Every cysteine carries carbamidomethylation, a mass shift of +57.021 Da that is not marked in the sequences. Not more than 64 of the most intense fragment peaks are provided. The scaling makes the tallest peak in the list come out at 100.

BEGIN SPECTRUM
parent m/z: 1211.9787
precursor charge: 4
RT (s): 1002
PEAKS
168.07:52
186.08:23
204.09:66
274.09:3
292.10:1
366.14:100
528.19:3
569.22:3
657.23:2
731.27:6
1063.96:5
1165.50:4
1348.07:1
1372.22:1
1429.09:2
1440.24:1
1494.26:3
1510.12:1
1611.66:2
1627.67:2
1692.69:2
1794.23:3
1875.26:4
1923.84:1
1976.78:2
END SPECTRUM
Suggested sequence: no peptide assigned

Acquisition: The digestion used trypsin. Fragmented by HCD.